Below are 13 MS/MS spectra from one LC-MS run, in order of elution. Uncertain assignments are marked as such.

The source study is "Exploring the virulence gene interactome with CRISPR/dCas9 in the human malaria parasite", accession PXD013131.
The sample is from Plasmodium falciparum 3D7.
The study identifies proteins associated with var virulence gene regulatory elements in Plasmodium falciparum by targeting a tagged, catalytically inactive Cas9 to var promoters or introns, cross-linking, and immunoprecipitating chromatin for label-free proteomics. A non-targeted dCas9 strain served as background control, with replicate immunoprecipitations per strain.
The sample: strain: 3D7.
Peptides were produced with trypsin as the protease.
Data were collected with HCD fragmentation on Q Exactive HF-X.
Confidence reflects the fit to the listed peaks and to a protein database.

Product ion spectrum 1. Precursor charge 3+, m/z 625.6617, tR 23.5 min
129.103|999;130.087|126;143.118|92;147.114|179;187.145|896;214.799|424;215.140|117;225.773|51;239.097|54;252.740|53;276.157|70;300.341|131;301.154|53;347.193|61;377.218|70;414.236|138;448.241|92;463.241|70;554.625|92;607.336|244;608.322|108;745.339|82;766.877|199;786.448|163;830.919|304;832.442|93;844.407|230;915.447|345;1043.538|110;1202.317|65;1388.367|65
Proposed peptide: TLKGETTTKAVD[-18.0106]AETAEK (prob. 0.55); else TLKGETTTKAVDAE[-18.0106]TAEK (prob. 0.30); else anything else (prob. 0.15)
Too few site-determining ions to place the modification firmly.
Protein: Immunoglobulin G-binding protein G (spg, P06654) | Protein positions: 307-324
Labelled peaks, assuming the first: 147.114 y1, 276.157 y2, 347.193 y3, 448.241 y4, 745.339 y7, 844.407 y8, 915.447 y9, 1043.538 y10, 766.877 y15 2+, 830.919 y16 2+, 215.140 b2, 832.442 b8, 129.103 y1-H2O, 130.087 y1-NH3, 187.145 a2

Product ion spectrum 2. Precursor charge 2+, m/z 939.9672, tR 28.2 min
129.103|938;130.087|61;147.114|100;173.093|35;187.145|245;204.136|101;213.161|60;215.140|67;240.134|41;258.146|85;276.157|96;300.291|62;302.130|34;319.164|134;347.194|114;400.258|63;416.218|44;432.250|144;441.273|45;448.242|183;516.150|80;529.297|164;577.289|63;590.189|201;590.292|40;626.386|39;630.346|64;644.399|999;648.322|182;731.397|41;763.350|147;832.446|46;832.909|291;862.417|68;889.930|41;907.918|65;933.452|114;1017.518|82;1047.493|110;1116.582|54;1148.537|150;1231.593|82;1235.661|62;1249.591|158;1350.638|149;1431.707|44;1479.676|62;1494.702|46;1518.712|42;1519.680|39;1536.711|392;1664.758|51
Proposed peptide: TLKGETTTNAVDAETAEK (prob. 0.75); else anything else (prob. 0.25)
Labelled peaks: 147.114 y1, 276.157 y2, 347.194 y3, 448.242 y4, 577.289 y5, 648.322 y6, 763.350 y7, 862.417 y8, 933.452 y9, 1047.493 y10, 1148.537 y11, 1249.591 y12, 1350.638 y13, 1479.676 y14, 1536.711 y15, 832.909 y16 2+, 215.140 b2, 400.258 b4, 529.297 b5, 630.346 b6, 731.397 b7, 832.446 b8, 1017.518 b10, 1116.582 b11, 1431.707 b14, 129.103 y1-H2O, 130.087 y1-NH3, 258.146 y2-H2O, 1518.712 y15-H2O, 1519.680 y15-NH3, 187.145 a2, 173.093 internal-TA, 416.218 internal-KGET

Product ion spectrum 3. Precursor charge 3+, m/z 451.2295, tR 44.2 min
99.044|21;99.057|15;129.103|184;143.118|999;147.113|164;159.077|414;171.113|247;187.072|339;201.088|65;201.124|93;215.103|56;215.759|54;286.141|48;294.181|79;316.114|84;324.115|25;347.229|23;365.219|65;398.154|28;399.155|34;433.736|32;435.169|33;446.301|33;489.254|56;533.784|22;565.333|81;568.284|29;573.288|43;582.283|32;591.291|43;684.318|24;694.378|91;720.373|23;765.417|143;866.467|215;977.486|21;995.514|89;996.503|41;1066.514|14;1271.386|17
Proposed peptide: AVDAETAEK[+72.0211]AFK (prob. 0.75); else anything else (prob. 0.25)
Labelled peaks: 147.113 y1, 294.181 y2, 365.219 y3, 565.333 y4, 694.378 y5, 765.417 y6, 866.467 y7, 433.736 y7 2+, 995.514 y8, 591.291 y10 2+, 171.113 b2, 286.141 b3, 129.103 y1-H2O, 977.486 y8-H2O, 489.254 y8-H2O 2+, 582.283 y10-H2O 2+, 143.118 a2, 159.077 internal-DA-CO, 187.072 internal-DA, 201.088 internal-AE, 215.103 internal-VD, 316.114 internal-DAE

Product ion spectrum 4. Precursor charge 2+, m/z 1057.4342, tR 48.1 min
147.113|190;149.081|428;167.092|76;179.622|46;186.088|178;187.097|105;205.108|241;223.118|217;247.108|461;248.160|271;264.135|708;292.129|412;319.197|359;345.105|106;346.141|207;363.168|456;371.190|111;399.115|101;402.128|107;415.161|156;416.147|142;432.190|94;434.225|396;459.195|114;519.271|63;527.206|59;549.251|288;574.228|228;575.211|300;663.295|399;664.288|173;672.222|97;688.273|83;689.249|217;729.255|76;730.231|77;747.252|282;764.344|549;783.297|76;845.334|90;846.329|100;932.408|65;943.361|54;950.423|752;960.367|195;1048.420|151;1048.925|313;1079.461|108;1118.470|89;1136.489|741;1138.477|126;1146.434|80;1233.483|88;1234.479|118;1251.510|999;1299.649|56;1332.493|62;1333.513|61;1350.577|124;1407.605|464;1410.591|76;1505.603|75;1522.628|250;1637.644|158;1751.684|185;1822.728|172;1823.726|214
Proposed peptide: QYANDNGVDGEWTDDDATK (prob. 0.75); else anything else (prob. 0.25)
Labelled peaks: 147.113 y1, 248.160 y2, 319.197 y3, 434.225 y4, 549.251 y5, 664.288 y6, 1522.628 y14, 1637.644 y15, 1751.684 y16, 1822.728 y17, 292.129 b2, 363.168 b3, 1234.479 y11-H2O, 1505.603 y14-NH3, 346.141 b3-NH3, 459.195 b4-H2O, 574.228 b5-H2O, 575.211 b5-NH3, 688.273 b6-H2O, 689.249 b6-NH3, 845.334 b8-NH3, 960.367 b9-NH3, 1146.434 b11-NH3, 1332.493 b12-NH3, 264.135 a2, 1048.420 precursor-H2O 2+, 1048.925 precursor-NH3 2+, 186.088 internal-AN, 1823.726 y17 13C

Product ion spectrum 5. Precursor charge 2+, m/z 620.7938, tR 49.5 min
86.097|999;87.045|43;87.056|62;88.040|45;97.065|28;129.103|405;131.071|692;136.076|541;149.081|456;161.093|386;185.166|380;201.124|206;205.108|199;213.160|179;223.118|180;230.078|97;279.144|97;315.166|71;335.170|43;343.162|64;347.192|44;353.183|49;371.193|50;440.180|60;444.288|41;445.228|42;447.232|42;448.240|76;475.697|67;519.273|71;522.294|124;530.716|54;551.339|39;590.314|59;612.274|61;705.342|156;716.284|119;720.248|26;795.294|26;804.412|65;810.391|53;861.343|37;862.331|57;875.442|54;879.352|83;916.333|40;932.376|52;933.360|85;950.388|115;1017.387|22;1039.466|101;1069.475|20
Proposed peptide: unassigned

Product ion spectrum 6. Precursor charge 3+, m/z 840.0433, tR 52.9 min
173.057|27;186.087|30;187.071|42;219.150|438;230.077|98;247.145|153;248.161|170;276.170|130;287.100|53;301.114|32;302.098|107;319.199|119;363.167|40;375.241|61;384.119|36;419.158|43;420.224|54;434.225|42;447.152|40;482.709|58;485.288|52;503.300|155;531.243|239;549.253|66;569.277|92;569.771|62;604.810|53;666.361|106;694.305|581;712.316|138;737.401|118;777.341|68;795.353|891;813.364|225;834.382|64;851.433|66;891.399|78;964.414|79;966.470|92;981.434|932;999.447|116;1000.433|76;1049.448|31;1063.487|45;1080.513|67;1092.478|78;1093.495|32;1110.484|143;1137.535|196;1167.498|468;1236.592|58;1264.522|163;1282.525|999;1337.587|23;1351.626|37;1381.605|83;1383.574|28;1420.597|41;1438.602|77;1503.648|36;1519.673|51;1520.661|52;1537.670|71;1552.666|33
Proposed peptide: unknown

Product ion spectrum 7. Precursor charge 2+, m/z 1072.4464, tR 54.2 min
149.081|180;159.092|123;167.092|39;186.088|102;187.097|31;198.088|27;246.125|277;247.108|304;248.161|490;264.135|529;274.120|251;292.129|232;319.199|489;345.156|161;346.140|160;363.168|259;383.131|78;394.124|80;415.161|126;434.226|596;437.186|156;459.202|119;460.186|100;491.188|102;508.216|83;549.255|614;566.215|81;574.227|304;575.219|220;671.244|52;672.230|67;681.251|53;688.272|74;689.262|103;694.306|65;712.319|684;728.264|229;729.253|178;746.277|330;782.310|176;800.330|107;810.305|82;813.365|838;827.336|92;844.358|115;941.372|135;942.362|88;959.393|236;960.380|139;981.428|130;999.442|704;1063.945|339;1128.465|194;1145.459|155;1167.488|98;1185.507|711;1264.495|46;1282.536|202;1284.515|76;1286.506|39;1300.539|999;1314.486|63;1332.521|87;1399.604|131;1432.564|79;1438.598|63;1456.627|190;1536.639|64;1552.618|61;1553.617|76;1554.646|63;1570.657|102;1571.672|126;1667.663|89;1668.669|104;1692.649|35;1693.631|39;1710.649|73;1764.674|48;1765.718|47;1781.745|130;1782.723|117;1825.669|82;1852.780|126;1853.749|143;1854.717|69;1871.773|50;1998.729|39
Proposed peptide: QYAND[-18.0106]NGVDGEWTYDDATK (prob. 0.85); else anything else (prob. 0.15)
Error: +0.7 ppm | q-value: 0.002 | Protein: Immunoglobulin G-binding protein G (spg, P06654) | Protein positions: 258-276
Labelled peaks: 248.161 y2, 319.199 y3, 434.226 y4, 549.255 y5, 712.319 y6, 813.365 y7, 999.442 y8, 1185.507 y10, 1300.539 y11, 1399.604 y12, 1456.627 y13, 1570.657 y14, 1667.663 y15, 1781.745 y16, 1852.780 y17, 292.129 b2, 363.168 b3, 574.227 b5, 688.272 b6, 844.358 b8, 959.393 b9, 1145.459 b11, 1432.564 b13, 1710.649 b15, 1825.669 b16, 694.306 y6-H2O, 981.428 y8-H2O, 1167.488 y10-H2O, 1282.536 y11-H2O, 1438.598 y13-H2O, 274.120 b2-H2O, 345.156 b3-H2O, 346.140 b3-NH3, 459.202 b4-H2O, 460.186 b4-NH3, 671.244 b6-NH3, 728.264 b7-NH3, 827.336 b8-NH3, 941.372 b9-H2O, 942.362 b9-NH3, 1314.486 b12-NH3, 1692.649 b15-H2O, 1693.631 b15-NH3, 264.135 a2, 1063.945 precursor-NH3 2+, 186.088 internal-AN, 383.131 internal-ND[-18.0106]NG, 394.124 internal-YDD, 159.092 Imm-W, 1571.672 y14 13C, 1668.669 y15 13C

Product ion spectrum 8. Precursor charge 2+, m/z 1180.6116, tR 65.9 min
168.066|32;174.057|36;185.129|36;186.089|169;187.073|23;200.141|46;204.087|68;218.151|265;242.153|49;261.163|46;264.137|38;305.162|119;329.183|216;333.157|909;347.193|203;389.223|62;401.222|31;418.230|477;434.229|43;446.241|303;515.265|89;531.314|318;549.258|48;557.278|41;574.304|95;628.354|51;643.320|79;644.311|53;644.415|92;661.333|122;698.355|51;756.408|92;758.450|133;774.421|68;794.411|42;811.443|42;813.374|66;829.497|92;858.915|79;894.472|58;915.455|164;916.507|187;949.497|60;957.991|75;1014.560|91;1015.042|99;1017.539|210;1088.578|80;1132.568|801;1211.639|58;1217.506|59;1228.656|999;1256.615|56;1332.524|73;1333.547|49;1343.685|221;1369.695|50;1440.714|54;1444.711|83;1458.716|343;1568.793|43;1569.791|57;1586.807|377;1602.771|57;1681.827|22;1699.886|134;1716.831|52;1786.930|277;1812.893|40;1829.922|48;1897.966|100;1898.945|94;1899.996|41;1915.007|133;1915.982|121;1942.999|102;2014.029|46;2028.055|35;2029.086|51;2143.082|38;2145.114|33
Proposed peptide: none found

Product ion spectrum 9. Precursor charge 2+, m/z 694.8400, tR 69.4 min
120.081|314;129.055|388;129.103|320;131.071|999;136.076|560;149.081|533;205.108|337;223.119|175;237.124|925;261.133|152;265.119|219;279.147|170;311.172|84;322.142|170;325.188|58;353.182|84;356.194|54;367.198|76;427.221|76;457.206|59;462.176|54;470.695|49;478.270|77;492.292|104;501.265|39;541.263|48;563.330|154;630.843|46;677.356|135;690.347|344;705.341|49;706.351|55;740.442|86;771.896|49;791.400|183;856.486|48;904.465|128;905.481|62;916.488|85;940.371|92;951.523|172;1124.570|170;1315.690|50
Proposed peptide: TYGYLTPDLW[+31.9898]K (prob. 0.90)
Error: -0.4 ppm | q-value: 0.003 | Protein: Small ribosomal subunit protein uS5 (PF3D7_1447000, Q8IL02) | Protein positions: 233-243
Labelled peaks: 478.270 y3, 690.347 y5, 791.400 y6, 1124.570 y9, 265.119 b2, 322.142 b3, 129.103 y1-H2O, 237.124 a2, 427.221 internal-LTPD, 136.076 Imm-Y

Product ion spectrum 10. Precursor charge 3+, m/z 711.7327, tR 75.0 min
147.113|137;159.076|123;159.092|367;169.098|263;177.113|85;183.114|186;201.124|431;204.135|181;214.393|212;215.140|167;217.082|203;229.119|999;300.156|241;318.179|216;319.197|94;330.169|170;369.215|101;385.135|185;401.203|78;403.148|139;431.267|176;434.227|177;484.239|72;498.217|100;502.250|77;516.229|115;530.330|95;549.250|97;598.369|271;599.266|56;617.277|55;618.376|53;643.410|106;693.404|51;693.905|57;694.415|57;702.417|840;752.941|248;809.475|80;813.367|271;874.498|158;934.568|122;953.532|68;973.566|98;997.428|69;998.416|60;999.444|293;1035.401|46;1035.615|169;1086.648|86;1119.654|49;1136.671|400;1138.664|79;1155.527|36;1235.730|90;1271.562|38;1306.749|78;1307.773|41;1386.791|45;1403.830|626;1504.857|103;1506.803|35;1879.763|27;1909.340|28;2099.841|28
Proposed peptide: IDASELTPAVTTYKLVINGK (prob. 0.99)
Error: +1.6 ppm | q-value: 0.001 | Protein: Immunoglobulin G-binding protein G (spg, P06654) | Protein positions: 287-306
Labelled peaks: 147.113 y1, 204.135 y2, 318.179 y3, 431.267 y4, 530.330 y5, 643.410 y6, 934.568 y8, 1035.615 y9, 1136.671 y10, 1235.730 y11, 618.376 y11 2+, 1306.749 y12, 1403.830 y13, 702.417 y13 2+, 1504.857 y14, 752.941 y14 2+, 809.475 y15 2+, 229.119 b2, 300.156 b3, 516.229 b5, 1119.654 y10-NH3, 1386.791 y13-NH3, 693.404 y13-H2O 2+, 693.905 y13-NH3 2+, 498.217 b5-H2O, 201.124 a2, 159.076 internal-AS, 169.098 internal-PA, 215.140 internal-LT, 217.082 internal-SE, 330.169 internal-SEL, 369.215 internal-TPAV, 401.203 internal-ASEL, 403.148 internal-DASE

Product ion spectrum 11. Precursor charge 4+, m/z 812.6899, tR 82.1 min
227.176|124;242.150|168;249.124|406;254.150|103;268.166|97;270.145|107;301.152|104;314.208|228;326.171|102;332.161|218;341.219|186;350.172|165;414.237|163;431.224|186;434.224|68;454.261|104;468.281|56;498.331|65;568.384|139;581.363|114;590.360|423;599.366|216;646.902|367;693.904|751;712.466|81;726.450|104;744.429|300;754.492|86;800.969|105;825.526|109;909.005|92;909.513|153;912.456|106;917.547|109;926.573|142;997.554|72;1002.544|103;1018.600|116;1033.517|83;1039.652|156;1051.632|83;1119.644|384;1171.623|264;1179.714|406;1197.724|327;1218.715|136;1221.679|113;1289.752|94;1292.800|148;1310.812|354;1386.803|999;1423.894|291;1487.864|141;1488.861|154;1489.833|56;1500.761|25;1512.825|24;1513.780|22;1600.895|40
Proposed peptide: TFTVTEKPEVIDASELTPAVTTYKLVIN[-17.0265]GK (prob. 0.70); else anything else (prob. 0.30)
Labelled peaks: 301.152 y3, 414.237 y4, 754.492 y7, 917.547 y8, 1018.600 y9, 1119.644 y10, 1218.715 y11, 1289.752 y12, 1386.803 y13, 693.904 y13 2+, 1487.864 y14, 744.429 y14 2+, 800.969 y15 2+, 909.005 y17 2+, 249.124 b2, 350.172 b3, 1033.517 b9, 332.161 b3-H2O, 431.224 b4-H2O, 1500.761 b14-H2O, 268.166 internal-PAV, 270.145 internal-TPA, 326.171 internal-PEV, 909.513 y17 2+ 13C, 1488.861 y14 13C

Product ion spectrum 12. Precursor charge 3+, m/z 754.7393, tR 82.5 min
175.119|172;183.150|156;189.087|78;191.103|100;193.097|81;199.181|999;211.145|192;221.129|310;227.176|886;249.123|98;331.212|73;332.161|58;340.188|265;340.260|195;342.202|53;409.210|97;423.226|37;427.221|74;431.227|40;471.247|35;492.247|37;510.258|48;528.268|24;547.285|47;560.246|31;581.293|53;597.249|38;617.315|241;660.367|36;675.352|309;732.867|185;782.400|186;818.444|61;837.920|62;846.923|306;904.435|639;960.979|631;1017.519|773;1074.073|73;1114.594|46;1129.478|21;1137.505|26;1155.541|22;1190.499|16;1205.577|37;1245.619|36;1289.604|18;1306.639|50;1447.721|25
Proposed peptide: IIILDEVDSMTTAAQQSLRR isolated at M+2 (prob. 0.90)
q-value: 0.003 | Protein: Replication factor C subunit 4, putative (PF3D7_1241700, Q8I512) | Protein positions: 117-136
Labelled peaks: 175.119 y1, 675.352 y12 2+, 732.867 y13 2+, 782.400 y14 2+, 846.923 y15 2+, 904.435 y16 2+, 960.979 y17 2+, 1017.519 y18 2+, 227.176 b2, 340.260 b3, 1114.594 y10-NH3, 837.920 y15-H2O 2+, 199.181 a2, 342.202 internal-ILD, 471.247 internal-ILDE

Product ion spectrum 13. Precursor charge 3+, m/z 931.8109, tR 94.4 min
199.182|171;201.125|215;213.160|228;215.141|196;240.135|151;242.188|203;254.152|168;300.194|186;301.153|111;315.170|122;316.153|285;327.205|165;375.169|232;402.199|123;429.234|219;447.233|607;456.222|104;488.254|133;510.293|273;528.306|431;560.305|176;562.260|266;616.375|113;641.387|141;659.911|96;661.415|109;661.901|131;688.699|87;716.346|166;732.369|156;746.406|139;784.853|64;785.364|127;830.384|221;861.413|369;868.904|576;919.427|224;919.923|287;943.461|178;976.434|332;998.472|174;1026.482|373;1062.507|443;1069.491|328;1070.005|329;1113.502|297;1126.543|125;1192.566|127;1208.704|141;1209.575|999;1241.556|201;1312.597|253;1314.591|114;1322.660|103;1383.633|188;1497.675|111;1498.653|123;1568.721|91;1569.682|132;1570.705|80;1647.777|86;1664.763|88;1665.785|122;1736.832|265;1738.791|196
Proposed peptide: VISIDIPNYINNNIFSNDSVENAVK isolated at M+1 (prob. 0.90)
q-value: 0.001 | Protein: ATP-dependent protease ATPase subunit ClpY (PF3D7_0907400, Q8I377) | Protein positions: 641-665
Labelled peaks: 560.305 y5, 746.406 y7, 1062.507 y10, 1209.575 y11, 1322.660 y12, 213.160 b2, 300.194 b3, 528.306 b5, 641.387 b6, 510.293 b5-H2O, 316.153 internal-SID, 375.169 internal-PNY, 429.234 internal-ISID, 456.222 internal-INNN, 488.254 internal-IPNY